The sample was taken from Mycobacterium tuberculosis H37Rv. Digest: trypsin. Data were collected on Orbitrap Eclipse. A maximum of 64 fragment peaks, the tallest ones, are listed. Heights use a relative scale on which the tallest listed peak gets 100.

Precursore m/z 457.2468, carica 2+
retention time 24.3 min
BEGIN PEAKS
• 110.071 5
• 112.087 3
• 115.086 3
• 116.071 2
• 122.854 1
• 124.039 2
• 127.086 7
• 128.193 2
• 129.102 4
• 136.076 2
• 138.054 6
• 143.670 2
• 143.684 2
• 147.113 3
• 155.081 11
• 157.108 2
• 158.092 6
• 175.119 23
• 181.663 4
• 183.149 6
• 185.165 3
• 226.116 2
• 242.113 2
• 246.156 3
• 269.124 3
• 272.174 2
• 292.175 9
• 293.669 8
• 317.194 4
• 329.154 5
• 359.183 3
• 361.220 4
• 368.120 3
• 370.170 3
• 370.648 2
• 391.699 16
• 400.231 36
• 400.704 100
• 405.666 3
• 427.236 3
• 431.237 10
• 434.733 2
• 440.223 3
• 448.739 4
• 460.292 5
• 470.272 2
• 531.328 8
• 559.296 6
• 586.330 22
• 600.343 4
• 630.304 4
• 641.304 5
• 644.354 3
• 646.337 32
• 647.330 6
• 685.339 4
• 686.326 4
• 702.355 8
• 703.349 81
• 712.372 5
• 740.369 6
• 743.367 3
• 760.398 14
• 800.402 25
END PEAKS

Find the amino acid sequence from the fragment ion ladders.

Neutral precursor mass: 912.479 Da, from m/z 457.2468 at charge 2+.

y series (read from the C-terminus; start 19.018, water plus a proton):
y1 175.119: +156.101 = R
y2 246.156: +71.037 = A
y3 317.194: +71.038 = A
y4 431.237: +114.043 = N
y5 559.296: +128.059 = Q
y7 703.349: +144.053 = a gap that could be G + S
y8 800.402: +97.053 = P
From the last y ion up to MH+: 113.08 = L/I

So far the sequence reads LP<gap 144.053>QNAAR, with masses in place of the unread parts. L stands for leucine or isoleucine, which have the same mass.

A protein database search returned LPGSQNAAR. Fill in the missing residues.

GS weighs 144.053, for the gap of 144.053.
Its calculated mass is 912.478 Da, and the precursor gives 912.479.

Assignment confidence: 99%
Peak annotations: 112.087: immonium R-NH3; 127.086: internal PG-CO; 155.081: internal PG; 157.108: y1-H2O; 158.092: y1-NH3; 175.119: y1; 183.149: a2; 242.113: internal PGS; 246.156: y2; 317.194: y3; 370.170: internal PGSQ; 391.699: y8-H2O^2; 400.704: y8^2; 431.237: y4; 559.296: y5; 685.339: y7-H2O; 686.326: y7-NH3; 703.349: y7; 800.402: y8